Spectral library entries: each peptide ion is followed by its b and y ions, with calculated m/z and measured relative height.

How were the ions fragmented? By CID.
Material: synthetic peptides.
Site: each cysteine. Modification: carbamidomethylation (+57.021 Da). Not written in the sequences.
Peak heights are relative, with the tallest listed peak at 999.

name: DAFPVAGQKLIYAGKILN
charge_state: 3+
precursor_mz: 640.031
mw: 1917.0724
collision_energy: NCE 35
mz_values: [893.5167, 792.9772, 778.4457, 544.3453, 687.8745, 570.8242, 615.3824, 514.2822, 866.5114, 334.1397, 836.9747, 389.7265, 659.3981, 652.3559, 601.2980, 1140.6411, 1027.5571, 891.5298, 780.4327, 694.9166, 716.3852, 530.2609, 744.4509, 914.4730, 786.3781, 446.2686, 457.7402, 487.3239, 566.8581, 630.8873, 658.3195, 187.0713, 246.1448, 431.1925, 244.1656, 359.2289, 1004.6139, 1374.7416, 308.1949, 1303.7045, 1431.7631, 1132.7089, 1317.7889]
intensity_values: [999, 478, 308, 258, 243, 212, 130, 92, 92, 89, 87, 80, 78, 76, 62, 60, 54, 53, 49, 32, 30, 28, 27, 21, 20, 18, 15, 14, 12, 9, 8, 6, 6, 6, 5, 4, 3, 2, 2, 2, 1, 1, 1]
annotation: ["b17(2+)", "y15(2+)", "y7", "y5", "b13(2+)", "b11(2+)", "y6", "b10(2+)", "y16(2+)", "b3", "b16(2+)", "y7(2+)", "y12(2+)", "b12(2+)", "b6", "b11", "b10", "y8", "b15(2+)", "y13(2+)", "b14(2+)", "b5", "y14(2+)", "b9", "b8", "y8(2+)", "b9(2+)", "y4", "y10(2+)", "y11(2+)", "b7", "b2", "y2", "b4", "y4(2+)", "y3", "y9", "b13", "y6(2+)", "b12", "b14", "y10", "y12"]

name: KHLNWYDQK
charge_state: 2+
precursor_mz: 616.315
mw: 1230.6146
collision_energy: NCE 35
mz_values: [552.2671, 957.4577, 966.4680, 275.1714, 853.3839, 1103.5269, 1085.5164, 739.3409, 543.2618, 379.2452, 842.4308, 266.1612, 679.3674, 390.1983, 493.2881, 479.2325, 277.1345, 483.7376, 247.1477, 421.7190, 370.1741, 427.1956]
intensity_values: [999, 421, 139, 131, 112, 101, 46, 33, 26, 25, 25, 19, 19, 17, 13, 5, 1, 1, 1, 1, 1, 1]
annotation: ["y8(2+)", "b7", "y7", "y2", "y6", "y8", "b8", "y5", "b8(2+)", "b3", "b6", "b2", "b5", "y3", "b4", "b7(2+)", "y4(2+)", "y7(2+)", "b4(2+)", "b6(2+)", "y5(2+)", "y6(2+)"]

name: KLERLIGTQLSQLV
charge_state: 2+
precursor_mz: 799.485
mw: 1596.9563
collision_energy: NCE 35
mz_values: [740.9459, 684.4039, 753.4981, 1152.7100, 1039.6259, 911.5673, 1239.7419, 640.4141, 620.3746, 810.5196, 576.8586, 687.4036, 845.4727, 958.5568, 1227.7419, 527.3300, 735.4379, 1367.8005, 1469.8687, 559.3450, 446.2609, 1356.7845, 520.3166, 359.2289, 614.3746, 1071.6409, 371.2289, 788.4512, 242.1863, 678.8959, 456.2873, 231.1703, 1480.8846]
intensity_values: [999, 617, 441, 227, 121, 94, 87, 82, 68, 68, 63, 43, 38, 38, 37, 36, 29, 27, 27, 27, 22, 21, 19, 15, 14, 13, 11, 11, 10, 6, 5, 3, 2]
annotation: ["b13(2+)", "b12(2+)", "b6", "b10", "b9", "b8", "b11", "b5", "b11(2+)", "b7", "b10(2+)", "y6", "y8", "y9", "y11", "b4", "y13(2+)", "b12", "y13", "y5", "y4", "y12", "b9(2+)", "y3", "y11(2+)", "y10", "b3", "y7", "b2", "y12(2+)", "b8(2+)", "y2", "b13"]

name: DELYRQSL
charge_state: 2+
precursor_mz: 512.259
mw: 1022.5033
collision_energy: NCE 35
mz_values: [503.2936, 666.3569, 245.0768, 446.7116, 779.4410, 358.1609, 892.4159, 805.3839, 390.2242, 219.1339, 677.3253, 521.2242, 347.1925, 403.1956, 252.1505, 339.1663, 333.6821]
intensity_values: [999, 433, 351, 335, 282, 266, 147, 135, 79, 76, 66, 41, 32, 12, 3, 1, 1]
annotation: ["y4", "y5", "b2", "b7(2+)", "y6", "b3", "b7", "b6", "y6(2+)", "y2", "b5", "b4", "y3", "b6(2+)", "y4(2+)", "b5(2+)", "y5(2+)"]

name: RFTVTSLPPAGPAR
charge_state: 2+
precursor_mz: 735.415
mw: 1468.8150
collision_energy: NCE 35
mz_values: [805.4567, 665.3729, 648.3589, 1313.7212, 605.3406, 1070.5994, 692.3726, 778.4570, 1127.6207, 966.5367, 1166.6528, 1295.7107, 865.4890, 1065.6051, 400.2303, 902.5094, 568.3202, 999.5622, 504.2929, 471.2674, 657.3643, 333.1901, 500.2847, 343.2088, 304.1768, 405.2245, 533.3062, 564.3140, 403.2320, 246.1561, 1224.6736, 433.2481]
intensity_values: [999, 862, 575, 539, 441, 372, 350, 318, 312, 280, 278, 268, 206, 201, 109, 104, 100, 87, 83, 82, 65, 59, 47, 39, 37, 35, 35, 30, 25, 24, 15, 11]
annotation: ["b7", "y7", "b13(2+)", "y13", "b5", "b10", "b6", "y8", "b11", "y10", "y12", "b13", "y9", "y11", "y4", "b8", "y6", "b9", "b4", "y5", "y13(2+)", "y7(2+)", "b9(2+)", "y3", "b2", "b3", "y11(2+)", "b11(2+)", "b7(2+)", "y2", "b12", "y9(2+)"]

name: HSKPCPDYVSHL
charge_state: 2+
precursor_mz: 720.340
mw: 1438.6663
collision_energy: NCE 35
mz_values: [1087.4877, 654.7932, 618.3246, 608.2950, 651.8110, 822.3563, 1084.4880, 1215.5826, 225.0982, 1171.5200, 830.4043, 356.1928, 353.1932, 269.1608, 544.2475, 985.4196, 1302.6147, 455.2613, 610.2766, 586.2637, 990.4349, 542.7477, 707.3293, 733.3515, 354.1683, 367.1794, 450.2459, 495.7211, 493.2134]
intensity_values: [999, 583, 280, 278, 274, 259, 251, 238, 167, 150, 149, 115, 90, 85, 66, 58, 48, 46, 45, 33, 31, 24, 17, 10, 5, 5, 5, 4, 4]
annotation: ["y9", "b11(2+)", "y5", "y10(2+)", "y11(2+)", "b7", "b9", "y10", "b2", "b10", "y7", "y3", "b3", "y2", "y9(2+)", "b8", "y11", "y4", "b5", "b10(2+)", "y8", "b9(2+)", "b6", "y6", "b6(2+)", "y6(2+)", "b4", "y8(2+)", "b8(2+)"]

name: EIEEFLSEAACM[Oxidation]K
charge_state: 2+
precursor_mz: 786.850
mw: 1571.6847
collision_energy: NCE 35
mz_values: [812.3277, 454.1789, 525.2159, 596.2531, 761.3716, 925.4117, 1048.4833, 725.2957, 1119.5204, 1072.4802, 665.7863, 648.2875, 977.4462, 848.4036, 1201.5228, 1330.5653, 1426.5865, 501.2191, 1279.5511, 722.3284, 294.1482, 372.1765, 601.2650, 243.1339, 536.7437, 363.1515, 463.2095]
intensity_values: [999, 699, 647, 498, 409, 396, 376, 371, 364, 264, 232, 220, 170, 139, 123, 79, 78, 73, 68, 67, 56, 37, 31, 17, 12, 10, 7]
annotation: ["y7", "y3", "y4", "y5", "b6", "y8", "b9", "y6", "b10", "y9", "y11(2+)", "b5", "b8", "b7", "y10", "y11", "b12", "b4", "b11", "y12(2+)", "y2", "b3", "y10(2+)", "b2", "y9(2+)", "y6(2+)", "y8(2+)"]

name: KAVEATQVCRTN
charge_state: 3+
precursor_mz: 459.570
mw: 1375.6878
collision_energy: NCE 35
mz_values: [550.2402, 649.3086, 728.3937, 414.2347, 622.8244, 325.1580, 364.7005, 389.1872, 600.3351, 390.2096, 275.6237, 499.2875, 439.7111, 572.3006, 300.6712, 827.4622, 428.2504, 494.2500, 299.2078, 234.1084, 539.7509, 475.2296, 777.3672, 624.8037, 133.0608, 589.2852, 200.1394, 250.1474, 214.6288, 878.4149, 949.4520, 1143.5939, 987.4928]
intensity_values: [999, 595, 455, 417, 347, 328, 250, 194, 182, 168, 154, 140, 126, 124, 91, 63, 63, 62, 48, 41, 35, 35, 33, 14, 12, 7, 7, 6, 1, 1, 1, 1, 1]
annotation: ["y4", "y5", "b7", "b8(2+)", "b11(2+)", "y5(2+)", "b7(2+)", "y6(2+)", "b6", "y3", "y4(2+)", "b5", "y7(2+)", "b10(2+)", "b6(2+)", "b8", "b4", "b9(2+)", "b3", "y2", "y9(2+)", "y8(2+)", "y6", "y11(2+)", "y1", "y10(2+)", "b2", "b5(2+)", "b4(2+)", "y7", "y8", "b10", "b9"]

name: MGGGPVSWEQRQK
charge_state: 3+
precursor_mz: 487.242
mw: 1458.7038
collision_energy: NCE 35
mz_values: [664.8389, 636.3282, 579.3067, 607.8174, 189.0692, 657.3064, 303.1122, 437.7301, 280.1692, 246.0907, 559.3311, 431.2725, 499.2333, 275.1714, 530.7803, 688.3737, 344.6905, 593.2771, 772.3447, 901.3873, 586.2654, 216.1399, 874.4530, 147.1128, 961.4850, 400.1649, 1029.4458]
intensity_values: [999, 203, 33, 19, 17, 5, 5, 4, 4, 4, 3, 2, 2, 2, 2, 2, 2, 1, 1, 1, 1, 1, 1, 1, 1, 1, 1]
annotation: ["y12(2+)", "y11(2+)", "y9(2+)", "y10(2+)", "b2", "b12(2+)", "b4", "y6(2+)", "y4(2+)", "b3", "y4", "y3", "b6", "y2", "y8(2+)", "y5", "y5(2+)", "b11(2+)", "b8", "b9", "b7", "y3(2+)", "y6", "y1", "y7", "b5", "b10"]